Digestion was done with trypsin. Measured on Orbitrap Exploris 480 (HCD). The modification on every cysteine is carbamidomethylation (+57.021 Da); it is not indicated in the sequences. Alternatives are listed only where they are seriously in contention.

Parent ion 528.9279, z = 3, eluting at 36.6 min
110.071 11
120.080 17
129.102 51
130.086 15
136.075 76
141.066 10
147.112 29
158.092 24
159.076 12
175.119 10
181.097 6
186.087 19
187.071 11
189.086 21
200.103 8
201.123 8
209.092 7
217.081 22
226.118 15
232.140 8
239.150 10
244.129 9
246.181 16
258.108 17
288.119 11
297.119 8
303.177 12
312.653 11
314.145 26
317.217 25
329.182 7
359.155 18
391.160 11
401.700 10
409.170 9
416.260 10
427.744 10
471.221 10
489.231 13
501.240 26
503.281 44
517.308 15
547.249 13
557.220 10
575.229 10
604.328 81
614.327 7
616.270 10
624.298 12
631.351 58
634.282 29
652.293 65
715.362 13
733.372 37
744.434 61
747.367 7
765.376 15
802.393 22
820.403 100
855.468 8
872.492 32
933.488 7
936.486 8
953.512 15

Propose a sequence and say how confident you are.
1. DKTGSYLSETGEAVK - 99%

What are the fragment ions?
| m/z | ion |
|---|---|
| 129.10 | y1-H2O |
| 130.09 | y1-NH3 |
| 136.08 | immonium Y |
| 141.07 | int. TG-H2O |
| 147.11 | y1 |
| 159.08 | int. TG |
| 187.07 | int. GE |
| 189.09 | int. SE-CO |
| 201.12 | int. LS |
| 217.08 | int. SE |
| 226.12 | b2-H2O |
| 244.13 | b2 |
| 246.18 | y2 |
| 258.11 | int. GEA |
| 288.12 | int. ETG |
| 317.22 | y3 |
| 359.16 | int. TGEA |
| 401.70 | y8-H2O^2 |
| 409.17 | int. TGSY |
| 471.22 | b5-H2O |
| 489.23 | b5 |
| 503.28 | y5 |
| 604.33 | y6 |
| 624.30 | a6 |
| 634.28 | b6-H2O |
| 652.29 | b6 |
| 715.36 | y7-H2O |
| 733.37 | y7 |
| 747.37 | b7-H2O |
| 765.38 | b7 |
| 802.39 | y8-H2O |
| 820.40 | y8 |
| 933.49 | y9 |